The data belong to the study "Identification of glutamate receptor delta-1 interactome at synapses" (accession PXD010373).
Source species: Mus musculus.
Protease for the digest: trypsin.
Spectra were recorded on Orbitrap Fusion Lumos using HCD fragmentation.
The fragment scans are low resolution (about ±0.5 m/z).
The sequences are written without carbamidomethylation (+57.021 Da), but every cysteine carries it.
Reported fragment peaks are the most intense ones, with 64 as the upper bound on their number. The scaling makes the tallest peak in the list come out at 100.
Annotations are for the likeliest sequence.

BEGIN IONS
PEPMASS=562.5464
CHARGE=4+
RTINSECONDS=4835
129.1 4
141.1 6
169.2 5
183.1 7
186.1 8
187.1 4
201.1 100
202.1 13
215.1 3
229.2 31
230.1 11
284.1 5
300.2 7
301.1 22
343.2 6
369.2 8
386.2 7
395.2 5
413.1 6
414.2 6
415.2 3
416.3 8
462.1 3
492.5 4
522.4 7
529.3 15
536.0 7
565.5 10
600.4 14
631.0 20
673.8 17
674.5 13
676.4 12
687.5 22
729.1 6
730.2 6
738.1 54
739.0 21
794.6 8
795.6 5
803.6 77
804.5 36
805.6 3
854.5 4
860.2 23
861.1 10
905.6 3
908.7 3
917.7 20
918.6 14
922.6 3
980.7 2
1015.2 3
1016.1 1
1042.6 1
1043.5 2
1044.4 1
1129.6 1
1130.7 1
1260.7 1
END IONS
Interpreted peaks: y3 +IRK 416.3 | y5 +PY 676.4 | y6 +K 804.5 | y7 +T 905.6 | y8 +H 1042.6 | y9 +S 1129.6 | y9 2+ 565.5 | y10 +M 1260.7 | y10 2+ 631.0 | y11 2+ +L 687.5 | y12 2+ +T 738.1 | y13 2+ +M 803.6 | y14 2+ +I 860.2 | y15 2+ +D 917.7 | y17 3+ +AN 673.8 | b2 +DL 229.2 | b3 +A 300.2 | b4 +N 414.2 | b5 +D 529.3 | y1-H2O 129.1 | y12-H2O 2+ 729.1 | y13-H2O 2+ 794.6 | a2 201.1 | y6 isotope 805.6 | y9 isotope 1130.7
Proposed peptide: DLANDIMTLMSHTKPYIRK
Posterior probability: 99%
Next best: n/a
PTMs: none
Chemical formula: C98H163N27O29S2
Monoisotopic mass: 2246.1551 Da
Precursor mass error: +0.6 ppm
Matched intensity: 67%
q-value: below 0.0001
From protein: AP-3 complex subunit delta-1 (Ap3d1, O54774)
Order not shown by the fragments: D1-L2, P15-Y16, I17-K19